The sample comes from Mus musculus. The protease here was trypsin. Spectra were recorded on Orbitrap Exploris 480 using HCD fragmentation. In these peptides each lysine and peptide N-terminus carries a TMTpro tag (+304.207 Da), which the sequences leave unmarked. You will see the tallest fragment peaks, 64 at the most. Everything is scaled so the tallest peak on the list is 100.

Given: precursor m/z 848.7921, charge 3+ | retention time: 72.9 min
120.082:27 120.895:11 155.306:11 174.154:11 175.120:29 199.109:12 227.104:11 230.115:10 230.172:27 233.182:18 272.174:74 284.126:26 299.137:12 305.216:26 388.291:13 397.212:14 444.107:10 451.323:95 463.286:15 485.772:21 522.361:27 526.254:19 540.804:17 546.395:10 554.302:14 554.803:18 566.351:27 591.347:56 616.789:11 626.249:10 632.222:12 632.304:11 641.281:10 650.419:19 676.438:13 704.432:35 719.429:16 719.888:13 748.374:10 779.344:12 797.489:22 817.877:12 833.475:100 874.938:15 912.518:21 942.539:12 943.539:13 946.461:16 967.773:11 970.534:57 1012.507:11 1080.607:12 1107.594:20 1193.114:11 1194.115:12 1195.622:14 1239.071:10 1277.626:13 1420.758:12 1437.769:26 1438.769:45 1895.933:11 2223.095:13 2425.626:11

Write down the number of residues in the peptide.
Peptide length = 17 residues.

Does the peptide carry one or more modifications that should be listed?
No modifications to list.

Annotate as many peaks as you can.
{"451.32": "y1 +K", "522.36": "y2 +A", "650.42": "y3 +Q", "797.49": "y4 +F", "912.52": "y5 +D", "1437.77": "y10", "591.35": "b3 +ATN", "704.43": "b4 +I", "833.48": "b5 +E", "970.53": "b6 +H", "485.77": "b6^2", "1107.59": "b7 +H", "554.30": "b7^2", "676.44": "a4", "942.54": "a6", "284.13": "PGE internal", "397.21": "PGEL internal", "526.25": "PGELE internal", "641.28": "PGELED internal", "120.08": "immonium F", "305.22": "intact tag", "554.80": "b7^2 isotope", "943.54": "a6 isotope", "1438.77": "y10 isotope"}

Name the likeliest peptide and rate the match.
ATNIEHHPGELEDFQAK (firm)

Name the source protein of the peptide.
Myosin phosphatase Rho-interacting protein (Mprip, Q5SWZ5), residues 1295 to 1311.

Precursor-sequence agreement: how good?
Using the theoretical m/z of 848.7828, one obtains an error of +11.0 ppm.

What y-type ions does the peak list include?
y1, y2, y3, y4, y5 and y10.